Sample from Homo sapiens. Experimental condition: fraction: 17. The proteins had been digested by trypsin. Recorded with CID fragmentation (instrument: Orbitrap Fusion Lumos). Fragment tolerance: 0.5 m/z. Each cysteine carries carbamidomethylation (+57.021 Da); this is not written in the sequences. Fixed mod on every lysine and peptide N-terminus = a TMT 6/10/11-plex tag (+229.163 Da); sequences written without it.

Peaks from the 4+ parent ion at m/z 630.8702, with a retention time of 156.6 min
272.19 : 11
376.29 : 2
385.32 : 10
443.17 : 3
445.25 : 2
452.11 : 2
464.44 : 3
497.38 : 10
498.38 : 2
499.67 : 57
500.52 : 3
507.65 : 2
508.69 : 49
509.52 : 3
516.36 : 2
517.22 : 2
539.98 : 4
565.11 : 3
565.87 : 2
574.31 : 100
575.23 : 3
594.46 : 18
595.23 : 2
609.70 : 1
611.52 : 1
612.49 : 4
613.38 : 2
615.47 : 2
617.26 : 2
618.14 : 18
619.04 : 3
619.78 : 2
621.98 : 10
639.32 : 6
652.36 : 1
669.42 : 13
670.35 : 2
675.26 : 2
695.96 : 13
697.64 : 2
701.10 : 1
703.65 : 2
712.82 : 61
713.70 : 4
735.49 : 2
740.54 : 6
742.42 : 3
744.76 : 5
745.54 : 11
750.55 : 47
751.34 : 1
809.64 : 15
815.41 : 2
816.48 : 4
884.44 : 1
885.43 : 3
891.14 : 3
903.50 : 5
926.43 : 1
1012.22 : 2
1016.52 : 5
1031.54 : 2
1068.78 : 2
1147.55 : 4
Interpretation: KVADLYELVQYAGNIIPR
Estimated confidence: very strong, 99%
PTMs: only the fixed ones
Formula: C111[13C]8H192N26[15N]2O31
Monoisotopic mass: 2519.4517 Da
Matched intensity: 19%
Taxon: Homo sapiens
Measured neutral mass: 2519.452 Da
Peaks accounted for:
272.19 : 11 (y2)
376.29 : 2 (unknown)
385.32 : 10 (y3)
443.17 : 3 (unknown)
445.25 : 2 (unknown)
452.11 : 2 (unknown)
464.44 : 3 (unknown)
497.38 : 10 (unknown)
498.38 : 2 (unknown)
499.67 : 57 (unknown)
500.52 : 3 (unknown)
507.65 : 2 (unknown)
508.69 : 49 (unknown)
509.52 : 3 (unknown)
516.36 : 2 (y9 2+)
517.22 : 2 (unknown)
539.98 : 4 (unknown)
565.11 : 3 (unknown)
565.87 : 2 (unknown)
574.31 : 100 (unknown)
575.23 : 3 (unknown)
594.46 : 18 (y5-H2O)
595.23 : 2 (unknown)
609.70 : 1 (unknown)
611.52 : 1 (unknown)
612.49 : 4 (y5)
613.38 : 2 (unknown)
615.47 : 2 (unknown)
617.26 : 2 (unknown)
618.14 : 18 (unknown)
619.04 : 3 (unknown)
619.78 : 2 (unknown)
621.98 : 10 (unknown)
639.32 : 6 (unknown)
652.36 : 1 (unknown)
669.42 : 13 (y6)
670.35 : 2 (y6 iso1)
675.26 : 2 (unknown)
695.96 : 13 (b8 2+)
697.64 : 2 (unknown)
701.10 : 1 (unknown)
703.65 : 2 (unknown)
712.82 : 61 (unknown)
713.70 : 4 (unknown)
735.49 : 2 (unknown)
740.54 : 6 (unknown)
742.42 : 3 (unknown)
744.76 : 5 (unknown)
745.54 : 11 (b9 2+)
750.55 : 47 (unknown)
751.34 : 1 (unknown)
809.64 : 15 (b10 2+)
815.41 : 2 (unknown)
816.48 : 4 (unknown)
884.44 : 1 (unknown)
885.43 : 3 (unknown)
891.14 : 3 (b11 2+)
903.50 : 5 (y8)
926.43 : 1 (unknown)
1012.22 : 2 (b14 2+)
1016.52 : 5 (unknown)
1031.54 : 2 (unknown)
1068.78 : 2 (b15 2+)
1147.55 : 4 (unknown)